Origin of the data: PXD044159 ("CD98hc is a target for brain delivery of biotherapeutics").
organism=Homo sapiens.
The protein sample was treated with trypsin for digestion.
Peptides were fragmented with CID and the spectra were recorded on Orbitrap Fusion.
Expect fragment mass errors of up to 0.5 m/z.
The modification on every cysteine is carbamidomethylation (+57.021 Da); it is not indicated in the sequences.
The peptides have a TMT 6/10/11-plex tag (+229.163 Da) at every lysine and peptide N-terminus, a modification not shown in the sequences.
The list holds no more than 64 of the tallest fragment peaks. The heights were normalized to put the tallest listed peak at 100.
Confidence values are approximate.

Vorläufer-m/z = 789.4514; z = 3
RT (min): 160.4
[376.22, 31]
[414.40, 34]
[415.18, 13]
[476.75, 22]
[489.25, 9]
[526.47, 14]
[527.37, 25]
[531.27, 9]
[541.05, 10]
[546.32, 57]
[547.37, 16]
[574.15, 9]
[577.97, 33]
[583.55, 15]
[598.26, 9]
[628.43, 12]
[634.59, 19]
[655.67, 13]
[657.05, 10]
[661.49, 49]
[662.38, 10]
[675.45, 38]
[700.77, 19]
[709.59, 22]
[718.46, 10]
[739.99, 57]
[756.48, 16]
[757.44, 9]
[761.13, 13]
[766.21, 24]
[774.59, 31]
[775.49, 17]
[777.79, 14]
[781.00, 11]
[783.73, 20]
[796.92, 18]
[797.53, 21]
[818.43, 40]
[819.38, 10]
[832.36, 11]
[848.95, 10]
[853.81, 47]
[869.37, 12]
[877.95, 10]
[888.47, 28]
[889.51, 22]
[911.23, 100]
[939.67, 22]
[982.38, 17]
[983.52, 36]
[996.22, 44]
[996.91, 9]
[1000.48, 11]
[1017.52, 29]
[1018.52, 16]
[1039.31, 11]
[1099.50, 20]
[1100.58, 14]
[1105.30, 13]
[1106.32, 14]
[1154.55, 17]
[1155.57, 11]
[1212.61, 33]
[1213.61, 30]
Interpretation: DVLAQITELHQ(+0.98)NLDGLK
Confidence: 0.85
Other candidates: DVLAQITELHQN(+0.98)LDGLK, 0.15
The site of the modification is ambiguous.
Modified residues: deamidation on Q11; Cleavages seen: 10 of 16; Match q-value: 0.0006; Species: Homo sapiens; Residues whose order the peaks leave open: D1-A4, Q5-E8
Annotation under the best match: 376.22 y1 | 489.25 y2 | 546.32 y3 | 661.49 y4 | 774.59 y5 | 888.47 y6 | 1017.52 y7 | 1154.55 y8 | 577.97 y8 2+ | 634.59 y9 2+ | 628.43 b4 | 1099.50 b8 | 1212.61 b9 | 675.45 b10 2+ | 739.99 b11 2+ | 853.81 b13 2+ | 911.23 b14 2+ | 939.67 b15 2+ | 996.22 b16 2+ | 1000.48 y7-NH3 | 756.48 b5 or y5-H2O | 796.92 b12 2+ or y12-H2O 2+ | 783.73 parent-H2O 3+ | 547.37 y3 iso1 | 662.38 y4 iso1 | 775.49 y5 iso1 | 1018.52 y7 iso1 | 1100.58 b8 iso1 | 1155.57 y8 iso1 | 1213.61 b9 iso1